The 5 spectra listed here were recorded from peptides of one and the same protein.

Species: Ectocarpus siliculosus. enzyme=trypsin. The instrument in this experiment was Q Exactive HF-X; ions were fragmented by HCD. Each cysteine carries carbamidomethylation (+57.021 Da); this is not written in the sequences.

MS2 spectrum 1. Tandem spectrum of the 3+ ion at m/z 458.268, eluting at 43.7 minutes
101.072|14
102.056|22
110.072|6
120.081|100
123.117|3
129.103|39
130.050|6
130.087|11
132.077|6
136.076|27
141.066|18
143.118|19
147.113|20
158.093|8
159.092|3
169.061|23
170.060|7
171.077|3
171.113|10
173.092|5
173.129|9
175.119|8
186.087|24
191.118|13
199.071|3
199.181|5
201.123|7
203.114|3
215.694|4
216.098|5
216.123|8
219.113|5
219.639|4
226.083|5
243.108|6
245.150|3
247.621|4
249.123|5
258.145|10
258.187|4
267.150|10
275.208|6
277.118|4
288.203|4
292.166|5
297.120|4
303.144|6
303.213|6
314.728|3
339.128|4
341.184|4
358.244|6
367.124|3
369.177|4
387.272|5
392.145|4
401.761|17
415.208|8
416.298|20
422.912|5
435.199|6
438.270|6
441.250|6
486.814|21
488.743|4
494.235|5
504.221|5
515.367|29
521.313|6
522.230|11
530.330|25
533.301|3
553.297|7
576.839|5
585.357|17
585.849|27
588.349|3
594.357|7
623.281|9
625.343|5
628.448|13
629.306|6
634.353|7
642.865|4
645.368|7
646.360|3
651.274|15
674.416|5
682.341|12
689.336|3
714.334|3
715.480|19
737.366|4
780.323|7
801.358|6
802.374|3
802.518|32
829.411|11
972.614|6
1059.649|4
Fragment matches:
| m/z | ion |
|---|---|
| 101.072 | immonium Q |
| 129.103 | y1-18 |
| 130.087 | y1-17 |
| 147.113 | y1 |
| 158.093 | a2 |
| 169.061 | b2-17 |
| 186.087 | b2 |
| 258.145 | internal SGL |
| 258.187 | y4^2+ |
| 297.120 | b3-17 |
| 303.213 | y2 |
| 314.728 | y5^2+ |
| 358.244 | y6^2+ |
| 401.761 | y7^2+ |
| 416.298 | y3 |
| 486.814 | y9^2+ |
| 515.367 | y4 |
| 530.330 | y10^2+ |
| 585.357 | y11-18^2+ |
| 585.849 | y11-17^2+ |
| 594.357 | y11^2+ |
| 628.448 | y5 |
| 642.865 | y12-17^2+ |
| 715.480 | y6 |
| 802.518 | y7 |
| 972.614 | y9 |
| 1059.649 | y10 |
Best match: ANQSGLSSLVLRK, probability 99%

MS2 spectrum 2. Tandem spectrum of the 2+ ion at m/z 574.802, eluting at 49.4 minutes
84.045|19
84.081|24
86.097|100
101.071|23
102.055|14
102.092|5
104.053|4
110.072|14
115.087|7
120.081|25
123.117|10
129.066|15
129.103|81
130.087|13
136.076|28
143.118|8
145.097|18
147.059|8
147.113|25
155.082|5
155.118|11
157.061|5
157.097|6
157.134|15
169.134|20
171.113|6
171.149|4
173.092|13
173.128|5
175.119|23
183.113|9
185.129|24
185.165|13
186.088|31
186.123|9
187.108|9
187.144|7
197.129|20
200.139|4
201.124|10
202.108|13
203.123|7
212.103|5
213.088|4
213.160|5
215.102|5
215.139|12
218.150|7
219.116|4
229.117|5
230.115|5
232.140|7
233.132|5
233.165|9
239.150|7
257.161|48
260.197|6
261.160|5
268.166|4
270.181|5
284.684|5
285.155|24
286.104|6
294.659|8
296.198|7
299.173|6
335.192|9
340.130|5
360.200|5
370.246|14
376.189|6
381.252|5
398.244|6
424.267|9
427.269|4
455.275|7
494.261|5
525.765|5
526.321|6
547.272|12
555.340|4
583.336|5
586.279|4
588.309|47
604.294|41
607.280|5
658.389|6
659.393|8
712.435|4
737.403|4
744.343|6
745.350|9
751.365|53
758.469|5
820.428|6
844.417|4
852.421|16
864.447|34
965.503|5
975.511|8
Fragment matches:
| m/z | ion |
|---|---|
| 84.081 | immonium K-17 |
| 86.097 | immonium L/I |
| 101.071 | a2 |
| 120.081 | immonium F |
| 129.066 | b2 |
| 129.103 | y1-18 |
| 130.087 | y1-17 |
| 147.113 | y1 |
| 186.088 | b3 |
| 257.161 | a4 |
| 270.181 | internal GVL |
| 285.155 | b4 |
| 335.192 | y3 |
| 370.246 | a5 |
| 376.189 | y7^2+ |
| 398.244 | b5 |
| 547.272 | y5 |
| 586.279 | y6-18 |
| 604.294 | y6 |
| 751.365 | y7 |
| 864.447 | y8 |
Best match: GAGVLFGPDSTK, probability 99%
Probable co-eluting peptide: LALTYPASTGR, charge 2, m/z 575.32; its peaks: y1 175.119, b2 185.129, y2 232.140, y6 588.309, y8 852.421, y9 965.503, b10 975.511

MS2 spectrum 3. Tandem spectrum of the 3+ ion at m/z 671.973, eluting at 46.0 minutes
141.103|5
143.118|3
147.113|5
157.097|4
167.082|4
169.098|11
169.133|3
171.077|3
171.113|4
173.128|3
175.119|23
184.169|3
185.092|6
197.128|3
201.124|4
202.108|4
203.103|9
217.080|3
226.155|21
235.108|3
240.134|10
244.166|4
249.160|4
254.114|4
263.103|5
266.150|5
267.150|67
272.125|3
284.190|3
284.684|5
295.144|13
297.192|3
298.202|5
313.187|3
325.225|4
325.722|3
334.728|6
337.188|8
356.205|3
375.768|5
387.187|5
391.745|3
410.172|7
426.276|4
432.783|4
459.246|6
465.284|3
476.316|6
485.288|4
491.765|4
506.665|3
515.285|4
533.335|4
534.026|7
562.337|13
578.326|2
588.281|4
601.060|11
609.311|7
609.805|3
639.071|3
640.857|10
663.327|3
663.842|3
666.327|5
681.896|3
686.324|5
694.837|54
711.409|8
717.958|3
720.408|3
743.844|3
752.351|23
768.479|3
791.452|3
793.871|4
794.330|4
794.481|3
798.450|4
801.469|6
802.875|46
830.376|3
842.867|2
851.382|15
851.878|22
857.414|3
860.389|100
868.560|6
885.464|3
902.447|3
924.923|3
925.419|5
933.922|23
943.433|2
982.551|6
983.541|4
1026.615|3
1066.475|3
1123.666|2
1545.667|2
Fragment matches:
| m/z | ion |
|---|---|
| 173.128 | internal SI-28 |
| 175.119 | y1 |
| 201.124 | internal SI |
| 217.080 | internal DT |
| 235.108 | internal FD-28 |
| 263.103 | internal FD |
| 267.150 | a2 |
| 295.144 | b2 |
| 410.172 | b3 |
| 459.246 | y3 |
| 609.311 | y10^2+ |
| 666.327 | y11^2+ |
| 686.324 | y12-17^2+ |
| 694.837 | y12^2+ |
| 743.844 | y13-17^2+ |
| 752.351 | y13^2+ |
| 793.871 | y14-18^2+ |
| 802.875 | y14^2+ |
| 842.867 | b15-18^2+ |
| 851.382 | y15-18^2+ |
| 851.878 | b15^2+ |
| 860.389 | y15^2+ |
| 924.923 | y16-18^2+ |
| 925.419 | y16-18^2+ 13C |
| 933.922 | y16^2+ |
| 943.433 | y7-17 |
Best match: FFDTDGNGSISREEFHR, probability 99%

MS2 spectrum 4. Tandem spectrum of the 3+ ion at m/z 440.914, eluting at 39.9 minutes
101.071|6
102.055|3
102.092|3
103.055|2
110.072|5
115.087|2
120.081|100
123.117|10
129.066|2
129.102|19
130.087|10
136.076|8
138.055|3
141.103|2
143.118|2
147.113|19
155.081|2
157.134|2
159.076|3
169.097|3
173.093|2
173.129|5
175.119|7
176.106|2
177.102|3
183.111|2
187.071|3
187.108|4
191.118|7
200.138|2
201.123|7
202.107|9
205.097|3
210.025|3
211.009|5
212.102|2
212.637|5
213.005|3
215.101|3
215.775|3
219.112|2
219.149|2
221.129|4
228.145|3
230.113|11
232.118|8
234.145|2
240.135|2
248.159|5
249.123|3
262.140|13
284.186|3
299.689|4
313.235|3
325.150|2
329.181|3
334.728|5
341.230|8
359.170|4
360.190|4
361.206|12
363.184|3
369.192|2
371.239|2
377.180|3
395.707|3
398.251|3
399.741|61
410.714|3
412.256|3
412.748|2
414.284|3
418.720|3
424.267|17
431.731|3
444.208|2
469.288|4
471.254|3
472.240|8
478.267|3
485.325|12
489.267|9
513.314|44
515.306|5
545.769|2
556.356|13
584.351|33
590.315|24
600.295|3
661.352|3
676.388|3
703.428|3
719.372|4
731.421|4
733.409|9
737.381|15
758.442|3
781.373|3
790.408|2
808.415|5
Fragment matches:
| m/z | ion |
|---|---|
| 101.071 | immonium Q |
| 120.081 | immonium F |
| 129.102 | y1-18 |
| 130.087 | y1-17 |
| 147.113 | y1 |
| 155.081 | internal TA-18 |
| 173.093 | internal TA |
| 187.108 | internal VD-28 |
| 191.118 | internal AF-28 |
| 212.102 | internal TQ-18 |
| 212.637 | b4-18^2+ |
| 215.101 | internal VD |
| 219.112 | internal AF |
| 221.129 | internal FT-28 |
| 228.145 | b2 |
| 230.113 | internal TQ |
| 248.159 | b5-18^2+ |
| 249.123 | internal FT |
| 262.140 | y2 |
| 313.235 | a3 |
| 329.181 | internal TQV |
| 341.230 | b3 |
| 359.170 | internal FTQ-18 |
| 360.190 | y6-18^2+ |
| 361.206 | y3 |
| 369.192 | y6^2+ |
| 377.180 | internal FTQ |
| 395.707 | y7-18^2+ |
| 424.267 | b4-18 |
| 444.208 | internal TQVD |
| 471.254 | y4-18 |
| 472.240 | y4-17 |
| 489.267 | y4 |
| 513.314 | b5 |
| 556.356 | a6 |
| 584.351 | b6 |
| 590.315 | y5 |
| 703.428 | a7 |
| 719.372 | y6-18 |
| 731.421 | b7 |
| 737.381 | y6 |
| 790.408 | y7-18 |
| 808.415 | y7 |
Best match: RALTAAFTQVDK, probability 99%

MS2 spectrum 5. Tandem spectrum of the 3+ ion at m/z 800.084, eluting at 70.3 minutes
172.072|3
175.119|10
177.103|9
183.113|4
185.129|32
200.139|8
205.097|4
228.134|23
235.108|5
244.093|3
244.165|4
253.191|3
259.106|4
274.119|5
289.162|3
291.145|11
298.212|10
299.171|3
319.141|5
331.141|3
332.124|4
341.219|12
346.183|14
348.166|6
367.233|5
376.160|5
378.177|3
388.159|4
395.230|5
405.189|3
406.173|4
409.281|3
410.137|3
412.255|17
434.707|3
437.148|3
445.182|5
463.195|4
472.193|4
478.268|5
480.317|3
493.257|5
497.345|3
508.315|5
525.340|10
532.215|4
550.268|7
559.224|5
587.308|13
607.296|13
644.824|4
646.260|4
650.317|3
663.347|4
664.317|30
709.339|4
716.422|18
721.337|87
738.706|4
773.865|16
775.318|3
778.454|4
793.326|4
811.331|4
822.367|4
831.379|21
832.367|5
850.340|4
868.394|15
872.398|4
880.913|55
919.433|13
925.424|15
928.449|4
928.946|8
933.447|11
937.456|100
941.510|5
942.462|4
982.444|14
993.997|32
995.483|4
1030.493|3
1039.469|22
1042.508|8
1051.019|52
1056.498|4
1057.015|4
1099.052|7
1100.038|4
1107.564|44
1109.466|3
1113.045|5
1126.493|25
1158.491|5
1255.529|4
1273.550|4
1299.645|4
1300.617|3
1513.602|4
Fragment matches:
| m/z | ion |
|---|---|
| 175.119 | y1 |
| 185.129 | b2 |
| 200.139 | internal LN-28 |
| 228.134 | internal LN |
| 298.212 | b3 |
| 341.219 | internal ILN |
| 395.230 | b4-17 |
| 412.255 | b4 |
| 497.345 | a5 |
| 508.315 | b5-17 |
| 525.340 | b5 |
| 587.308 | y9^2+ |
| 644.824 | y10^2+ |
| 709.339 | y11^2+ |
| 716.422 | y5 |
| 738.706 | y18^3+ |
| 773.865 | y12^2+ |
| 822.367 | y13-18^2+ |
| 831.379 | y13^2+ |
| 872.398 | y14-17^2+ |
| 880.913 | y14^2+ |
| 928.449 | y15-18^2+ |
| 928.946 | y15-17^2+ |
| 937.456 | y15^2+ |
| 993.997 | y16^2+ |
| 1042.508 | y17-17^2+ |
| 1051.019 | y17^2+ |
| 1099.052 | y18-17^2+ |
| 1107.564 | y18^2+ |
Best match: AILNIIVDEEDREGDKINWR, probability 99%
Probable co-eluting peptide: GGGFGGGSSFGGGSGFSGGGFGGGGFGGGR, charge 3, m/z 800.34; its peaks: b3 172.072, y3 289.162, b4 319.141, y4 346.183, b5 376.160, y7 607.296, y8 664.317, y9 721.337, y11 925.424, y12 982.444, y13 1039.469

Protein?
Serine/threonine-protein phosphatase (PP, D8LS29).

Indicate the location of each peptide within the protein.
GAGVLFGPDSTK (291-302), ANQSGLSSLVLRK (400-412), RALTAAFTQVDK (414-425), AILNIIVDEEDREGDKINWR (452-471), FFDTDGNGSISREEFHR (512-528).

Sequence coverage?
13% (74 of 587 residues).